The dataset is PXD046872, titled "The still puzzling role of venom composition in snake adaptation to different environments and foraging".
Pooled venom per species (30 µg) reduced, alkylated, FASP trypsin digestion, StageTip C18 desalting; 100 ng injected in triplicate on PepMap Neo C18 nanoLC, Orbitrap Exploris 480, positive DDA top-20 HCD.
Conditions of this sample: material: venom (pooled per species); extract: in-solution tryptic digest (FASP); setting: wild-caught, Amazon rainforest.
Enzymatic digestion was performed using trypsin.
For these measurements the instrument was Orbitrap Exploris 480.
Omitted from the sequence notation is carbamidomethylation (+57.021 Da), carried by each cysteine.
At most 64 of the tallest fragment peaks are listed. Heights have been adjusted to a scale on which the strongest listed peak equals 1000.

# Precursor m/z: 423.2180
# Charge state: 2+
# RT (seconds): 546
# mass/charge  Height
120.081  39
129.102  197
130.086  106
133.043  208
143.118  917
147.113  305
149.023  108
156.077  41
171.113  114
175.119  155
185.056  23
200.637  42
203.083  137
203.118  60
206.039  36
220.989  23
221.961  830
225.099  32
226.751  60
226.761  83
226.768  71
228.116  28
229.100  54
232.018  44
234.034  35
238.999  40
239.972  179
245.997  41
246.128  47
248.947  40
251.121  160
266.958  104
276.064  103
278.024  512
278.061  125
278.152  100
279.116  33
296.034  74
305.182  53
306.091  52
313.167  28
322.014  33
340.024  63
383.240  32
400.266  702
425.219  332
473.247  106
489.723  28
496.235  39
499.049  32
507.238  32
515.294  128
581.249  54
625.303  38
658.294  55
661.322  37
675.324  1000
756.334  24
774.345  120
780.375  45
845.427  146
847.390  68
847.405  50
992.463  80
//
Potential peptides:
- GICDPKR - probable
Mods: only the fixed ones; Mass error: -1.3 ppm; Backbone bonds with an ion: 4 of 6; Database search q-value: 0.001; Source protein: BATXSVMPII5 (A0A1L8D675); Precursor neutral mass: 844.421 Da; Stretches of unproven order: G1-I2, P5-K6
Annotation:
- y1, 175.119
- y3, 400.266
- y4, 515.294
- y5, 675.324
- b2, 171.113
- y3-NH3, 383.240
- y5-NH3, 658.294
- a2, 143.118
- precursor, 845.427
- Imm-C(cam), 133.043